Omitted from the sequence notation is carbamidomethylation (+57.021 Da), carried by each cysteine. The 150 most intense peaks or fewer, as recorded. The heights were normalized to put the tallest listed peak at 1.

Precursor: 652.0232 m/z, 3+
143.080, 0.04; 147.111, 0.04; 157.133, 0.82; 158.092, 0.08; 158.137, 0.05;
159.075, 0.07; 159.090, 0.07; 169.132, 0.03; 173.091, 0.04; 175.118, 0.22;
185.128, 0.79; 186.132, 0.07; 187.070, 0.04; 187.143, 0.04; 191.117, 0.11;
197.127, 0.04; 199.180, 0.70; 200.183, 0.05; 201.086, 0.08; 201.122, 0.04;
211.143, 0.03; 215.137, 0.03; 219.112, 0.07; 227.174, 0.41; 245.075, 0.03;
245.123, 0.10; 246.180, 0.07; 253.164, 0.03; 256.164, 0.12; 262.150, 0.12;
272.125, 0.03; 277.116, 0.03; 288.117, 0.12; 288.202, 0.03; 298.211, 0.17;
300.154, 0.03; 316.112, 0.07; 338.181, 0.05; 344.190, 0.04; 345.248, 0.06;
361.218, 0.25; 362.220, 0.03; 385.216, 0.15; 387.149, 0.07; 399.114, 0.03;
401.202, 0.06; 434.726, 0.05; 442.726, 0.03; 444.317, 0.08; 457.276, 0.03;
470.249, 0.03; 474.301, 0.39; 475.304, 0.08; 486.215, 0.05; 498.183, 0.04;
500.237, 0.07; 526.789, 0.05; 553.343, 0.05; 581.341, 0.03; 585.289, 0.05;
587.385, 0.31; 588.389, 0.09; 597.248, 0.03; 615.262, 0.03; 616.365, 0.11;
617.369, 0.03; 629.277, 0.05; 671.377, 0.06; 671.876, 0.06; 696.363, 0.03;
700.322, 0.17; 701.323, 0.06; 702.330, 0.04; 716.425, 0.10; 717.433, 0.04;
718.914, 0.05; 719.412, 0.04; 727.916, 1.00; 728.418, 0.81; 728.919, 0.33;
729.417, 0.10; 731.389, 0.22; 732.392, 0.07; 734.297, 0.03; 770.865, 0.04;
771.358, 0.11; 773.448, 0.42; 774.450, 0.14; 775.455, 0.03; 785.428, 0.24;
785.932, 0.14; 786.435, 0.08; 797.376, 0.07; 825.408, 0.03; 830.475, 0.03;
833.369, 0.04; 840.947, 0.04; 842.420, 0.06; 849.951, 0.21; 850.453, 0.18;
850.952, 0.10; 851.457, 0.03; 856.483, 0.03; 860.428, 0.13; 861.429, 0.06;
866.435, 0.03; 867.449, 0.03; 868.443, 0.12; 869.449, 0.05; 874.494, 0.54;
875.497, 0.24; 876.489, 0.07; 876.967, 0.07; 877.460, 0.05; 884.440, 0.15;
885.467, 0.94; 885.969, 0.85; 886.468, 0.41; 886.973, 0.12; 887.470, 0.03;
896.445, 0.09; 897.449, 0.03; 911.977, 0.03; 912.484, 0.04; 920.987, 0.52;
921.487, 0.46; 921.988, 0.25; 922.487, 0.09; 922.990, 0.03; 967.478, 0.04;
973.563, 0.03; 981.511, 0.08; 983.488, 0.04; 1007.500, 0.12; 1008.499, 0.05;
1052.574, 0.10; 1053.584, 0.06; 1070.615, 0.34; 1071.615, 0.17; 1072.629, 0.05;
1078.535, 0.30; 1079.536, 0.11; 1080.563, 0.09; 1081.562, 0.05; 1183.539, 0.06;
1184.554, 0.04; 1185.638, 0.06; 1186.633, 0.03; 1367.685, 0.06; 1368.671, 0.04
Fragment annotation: 175.118 = y1, 262.150 = y2, 361.218 = y3, 474.301 = y4, 587.385 = y5, 716.425 = y6, 773.448 = y7, 874.494 = y8, 973.563 = y9, 1070.615 = y10, 1185.638 = y11, 671.377 = y12^2, 727.916 = y13^2, 785.428 = y14^2, 849.951 = y15^2, 885.467 = y16^2, 920.987 = y17^2, 185.128 = b2, 256.164 = b3, 500.237 = b5, 385.216 = b7^2, 884.440 = b8, 442.726 = b8^2, 1080.563 = b10, 1367.685 = b13, 158.092 = y1-NH3, 245.123 = y2-NH3, 344.190 = y3-NH3, 457.276 = y4-NH3, 856.483 = y8-H2O, 718.914 = y13-H2O^2, 840.947 = y15-H2O^2, 911.977 = y17-H2O^2, 866.435 = b8-H2O, 157.133 = a2, 1052.574 = a10, 143.080 = int AA, 159.075 = int TG, 169.132 = int PV-CO, 173.091 = int AE-CO, 187.070 = int GE, 197.127 = int PV, 199.180 = int II-CO, 201.086 = int AE, 201.122 = int VT, 227.174 = int II, 245.075 = int ED, 272.125 = int AAE, 288.117 = int TGE, 300.154 = int GEI, 316.112 = int AED, 387.149 = int AAED, 401.202 = int TGEI, 158.137 = a2 iso1, 186.132 = b2 iso1, 200.183 = int II-CO iso1, 362.220 = y3 iso1, 475.304 = y4 iso1, 588.389 = y5 iso1, 671.876 = y12^2 iso1, 717.433 = y6 iso1, 719.412 = y13-H2O^2 iso1, 728.418 = y13^2 iso1, 728.919 = y13^2 iso2, 729.417 = y13^2 iso3, 774.450 = y7 iso1, 775.455 = y7 iso2, 785.932 = y14^2 iso1, 786.435 = y14^2 iso2, 850.453 = y15^2 iso1, 850.952 = y15^2 iso2, 851.457 = y15^2 iso3, 875.497 = y8 iso1, 885.969 = y16^2 iso1, 886.468 = y16^2 iso2, 886.973 = y16^2 iso3, 912.484 = y17-H2O^2 iso1, 921.487 = y17^2 iso1, 921.988 = y17^2 iso2, 922.487 = y17^2 iso3, 1053.584 = a10 iso1, 1071.615 = y10 iso1, 1081.562 = b10 iso1, 1186.633 = y11 iso1
Suggested sequence: LAAEDIRDPVTGEIIVSR
Est. probability: 99%
PTMs: none
Chemical formula: C84H144N24O29
Intensity explained: 79%
Backbone bonds with an ion: 17 of 17
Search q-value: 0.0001
Organism: Nitrospira moscoviensis

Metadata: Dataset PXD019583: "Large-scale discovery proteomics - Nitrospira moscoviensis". The material is from Nitrospira moscoviensis. Conditions of this sample: run type: fraction series; strain: M-1; genome: NZ_CP011801.1; material: cells; medium: NOB mineral salts medium with nitrite; setting: membrane bioreactor, steady state; extract: soluble protein fraction, high pH reversed-phase fractionated; fraction: high pH fraction 4. Protease used: trypsin. The peptides were measured on Q Exactive.